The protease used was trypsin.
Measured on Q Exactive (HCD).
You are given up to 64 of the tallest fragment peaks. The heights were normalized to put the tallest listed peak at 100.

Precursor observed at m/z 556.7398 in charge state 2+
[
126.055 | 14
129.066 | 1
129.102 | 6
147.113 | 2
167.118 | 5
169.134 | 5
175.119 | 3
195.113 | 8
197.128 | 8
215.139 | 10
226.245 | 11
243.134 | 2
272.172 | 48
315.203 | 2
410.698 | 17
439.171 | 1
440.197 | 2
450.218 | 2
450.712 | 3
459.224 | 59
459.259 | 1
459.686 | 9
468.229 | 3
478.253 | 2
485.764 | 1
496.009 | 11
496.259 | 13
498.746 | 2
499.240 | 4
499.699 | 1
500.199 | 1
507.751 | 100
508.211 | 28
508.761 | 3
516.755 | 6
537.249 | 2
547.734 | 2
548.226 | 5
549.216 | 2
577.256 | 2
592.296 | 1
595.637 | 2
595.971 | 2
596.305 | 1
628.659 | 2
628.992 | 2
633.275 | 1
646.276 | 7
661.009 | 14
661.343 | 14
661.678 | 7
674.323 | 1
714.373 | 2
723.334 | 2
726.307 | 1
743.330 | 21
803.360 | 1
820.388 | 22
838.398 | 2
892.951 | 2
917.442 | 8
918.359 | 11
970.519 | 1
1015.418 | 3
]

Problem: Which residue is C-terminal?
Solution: Arginine, written R.

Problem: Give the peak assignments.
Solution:
  167.118 a2+
  175.119 y1+
  195.113 b2+
  272.172 y2+
  410.698 y7-H3PO4++
  439.171 y3+
  440.197 int(PPMN)
  459.224 y8-H3PO4++
  459.686 y7++
  478.253 y4-H3PO4+
  499.699 y8-NH3++
  500.199 y8-NH3++ iso1
  507.751 prec-H3PO4++
  508.211 y8++
  537.249 b5+
  547.734 prec-H2O++
  548.226 prec-NH3++
  577.256 int(PPMNH)
  592.296 y5-H3PO4+
  723.334 y6-H3PO4+
  743.330 b7-H3PO4+
  820.388 y7-H3PO4+
  917.442 y8-H3PO4+
  918.359 y7+
  1015.418 y8+

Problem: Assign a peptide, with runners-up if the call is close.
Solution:
* PPPMNHS(ph)PR: firm, 99%

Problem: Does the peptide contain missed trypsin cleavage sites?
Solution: None.

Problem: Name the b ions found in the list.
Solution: b2 and b5.